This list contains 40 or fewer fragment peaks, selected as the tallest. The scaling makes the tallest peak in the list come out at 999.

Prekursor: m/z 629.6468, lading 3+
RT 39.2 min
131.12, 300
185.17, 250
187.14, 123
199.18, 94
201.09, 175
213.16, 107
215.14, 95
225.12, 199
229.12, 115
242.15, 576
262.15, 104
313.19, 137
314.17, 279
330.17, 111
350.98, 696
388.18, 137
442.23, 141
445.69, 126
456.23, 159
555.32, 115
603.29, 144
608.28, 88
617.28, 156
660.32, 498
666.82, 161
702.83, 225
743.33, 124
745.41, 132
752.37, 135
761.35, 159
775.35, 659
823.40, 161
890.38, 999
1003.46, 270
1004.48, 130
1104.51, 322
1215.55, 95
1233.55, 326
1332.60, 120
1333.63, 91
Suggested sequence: LQAEIVETIDN[Deamidated]GFGHSR (prob. 99%)
Elemental formula: C81H127N23O29 | Calculated mass: 1885.9170 Da | Protein match: Torsin-3A (TOR3A, Q9H497) | Location: 306-322 | Protein's organism: Homo sapiens
Fragment ions: {"y2": 262.15, "y4": 456.23, "y5": 603.29, "y6": 660.32, "y7": 775.35, "y7++": 388.18, "y8": 890.38, "y8++": 445.69, "y9": 1003.46, "y10": 1104.51, "y11": 1233.55, "y11++": 617.28, "y12++": 666.82, "y15++": 823.40, "b2": 242.15, "b3": 313.19, "b4": 442.23, "b5": 555.32, "y11-H2O": 1215.55, "y11-H2O++": 608.28, "b2-NH3": 225.12, "int(IV-CO)": 185.17, "int(TI-CO)": 187.14, "int(AE)": 201.09, "int(IV)": 213.16, "int(TI)": 215.14, "int(VE)": 229.12, "int(AEI)": 314.17, "int(VET)": 330.17}

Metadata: Species: Homo sapiens. The fragmentation method was HCD.